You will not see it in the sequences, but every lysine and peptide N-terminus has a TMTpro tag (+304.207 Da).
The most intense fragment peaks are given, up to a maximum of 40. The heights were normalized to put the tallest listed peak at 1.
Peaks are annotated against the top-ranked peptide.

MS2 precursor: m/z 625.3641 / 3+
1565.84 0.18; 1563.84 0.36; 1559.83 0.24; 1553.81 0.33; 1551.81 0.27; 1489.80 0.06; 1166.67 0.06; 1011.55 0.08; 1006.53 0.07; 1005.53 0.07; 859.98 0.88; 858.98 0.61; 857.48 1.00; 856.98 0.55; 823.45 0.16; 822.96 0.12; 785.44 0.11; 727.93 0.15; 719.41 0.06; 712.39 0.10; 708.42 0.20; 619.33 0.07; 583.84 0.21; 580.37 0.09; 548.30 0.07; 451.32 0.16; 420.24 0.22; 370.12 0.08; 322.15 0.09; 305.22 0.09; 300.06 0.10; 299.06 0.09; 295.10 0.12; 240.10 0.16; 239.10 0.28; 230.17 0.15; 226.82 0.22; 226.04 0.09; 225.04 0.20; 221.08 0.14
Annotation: 451.32 y1 | 580.37 y2 | 708.42 y3 | 823.45 y4 | 727.93 y7 2+ | 420.24 b1 | 548.30 b2 | 619.33 b3 | 1166.67 b5 | 583.84 b5 2+ | 712.39 b7 2+ | 719.41 y7-NH3 2+ | 305.22 whole tag
Top hit: DQAKDQEK, secure, 99%
PTMs: only the fixed ones
Molecular formula: C62[13C]21H139N15[15N]6O26
Precursor mass error: -1.2 ppm
Cleavages seen: 7 of 7
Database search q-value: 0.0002
Protein match: Uncharacterized protein (Bd2697, Q6MJS2)
Protein's organism: Bdellovibrio bacteriovorus
Order not shown by the fragments: none

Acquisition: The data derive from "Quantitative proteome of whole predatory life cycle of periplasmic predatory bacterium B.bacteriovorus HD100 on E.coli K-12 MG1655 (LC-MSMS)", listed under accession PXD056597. Sampled organism(s): Bdellovibrio bacteriovorus HD100. Experimental condition: strain: HD100 and K-12 MG1655; material: cell pellet; genotype: wild type; medium: Ca/HEPES buffer. Peptides were produced with trypsin as the protease. MS used: Orbitrap Fusion Lumos.